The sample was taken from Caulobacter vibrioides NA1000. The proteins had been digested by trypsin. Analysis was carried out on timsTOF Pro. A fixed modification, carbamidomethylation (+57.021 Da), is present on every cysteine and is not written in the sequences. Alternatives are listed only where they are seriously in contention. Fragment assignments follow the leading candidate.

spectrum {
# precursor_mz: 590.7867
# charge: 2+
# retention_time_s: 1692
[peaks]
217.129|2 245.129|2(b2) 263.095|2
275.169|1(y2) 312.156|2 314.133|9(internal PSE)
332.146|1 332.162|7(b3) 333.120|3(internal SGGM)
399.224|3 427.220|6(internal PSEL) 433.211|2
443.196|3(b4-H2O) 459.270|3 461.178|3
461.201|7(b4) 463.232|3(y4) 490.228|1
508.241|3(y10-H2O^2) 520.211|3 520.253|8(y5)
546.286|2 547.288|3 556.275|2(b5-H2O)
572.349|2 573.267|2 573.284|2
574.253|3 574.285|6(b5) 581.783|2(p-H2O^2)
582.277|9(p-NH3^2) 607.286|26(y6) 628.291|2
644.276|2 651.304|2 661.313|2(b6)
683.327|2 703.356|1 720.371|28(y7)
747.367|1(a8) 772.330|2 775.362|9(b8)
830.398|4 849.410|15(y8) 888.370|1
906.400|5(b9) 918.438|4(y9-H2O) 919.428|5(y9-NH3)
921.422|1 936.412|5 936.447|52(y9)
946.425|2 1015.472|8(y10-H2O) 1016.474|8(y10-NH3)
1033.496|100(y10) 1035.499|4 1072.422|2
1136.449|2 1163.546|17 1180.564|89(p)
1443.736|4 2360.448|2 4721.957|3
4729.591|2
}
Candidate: FPSELSGGMQK
Estimated probability: 99%
Modified residues: none
Elemental formula: C51H81N13O17S
Intensity explained: 82%
Cleavages seen: 9 of 10
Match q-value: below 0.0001
From protein: Organic solvent resistance transport system ATP-binding protein (CCNA_03810, A0A0H3CG33)
Neutral mass: 1179.559 Da
Residues whose order the peaks leave open: Q10-K11